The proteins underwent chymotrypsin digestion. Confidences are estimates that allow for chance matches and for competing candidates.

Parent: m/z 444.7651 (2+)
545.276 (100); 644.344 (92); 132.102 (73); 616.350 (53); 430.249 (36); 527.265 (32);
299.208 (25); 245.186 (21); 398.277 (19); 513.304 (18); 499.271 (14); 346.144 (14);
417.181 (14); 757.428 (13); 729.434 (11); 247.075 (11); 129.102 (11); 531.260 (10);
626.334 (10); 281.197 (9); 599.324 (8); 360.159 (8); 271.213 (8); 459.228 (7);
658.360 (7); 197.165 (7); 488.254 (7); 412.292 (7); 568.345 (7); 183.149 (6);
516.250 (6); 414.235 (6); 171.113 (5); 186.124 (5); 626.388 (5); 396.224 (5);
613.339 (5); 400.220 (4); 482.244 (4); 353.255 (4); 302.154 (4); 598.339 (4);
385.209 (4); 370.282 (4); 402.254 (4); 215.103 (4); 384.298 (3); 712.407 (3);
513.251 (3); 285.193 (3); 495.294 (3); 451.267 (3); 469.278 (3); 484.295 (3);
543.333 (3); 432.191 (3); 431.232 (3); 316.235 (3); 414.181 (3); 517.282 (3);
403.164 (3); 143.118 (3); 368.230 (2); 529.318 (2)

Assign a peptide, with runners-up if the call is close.
KGIMDVLI 99%

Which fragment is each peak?
132.102 [y1] | 143.118 [internal GI-CO] | 171.113 [internal GI] | 186.124 [b2] | 215.103 [internal DV] | 245.186 [y2] | 247.075 [internal MD] | 271.213 [a3] | 281.197 [b3-H2O] | 299.208 [b3] | 302.154 [internal GIM] | 346.144 [internal MDV] | 360.159 [internal IMD] | 402.254 [a4] | 417.181 [internal GIMD] | 430.249 [b4] | 459.228 [internal IMDV] | 517.282 [a5] | 527.265 [b5-H2O] | 545.276 [b5] | 616.350 [a6] | 626.334 [b6-H2O] | 644.344 [b6] | 729.434 [a7] | 757.428 [b7]

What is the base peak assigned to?
Ion: b5. m/z: 545.276. Corresponds to the first 5 residues (KGIMD), charge 1+.

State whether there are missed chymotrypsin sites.
Cleavage did not occur after L7; the total is 1.

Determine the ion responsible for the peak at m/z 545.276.
The peak at m/z 545.276 is assigned to b5, which represents the first 5 residues (KGIMD), charge 1+.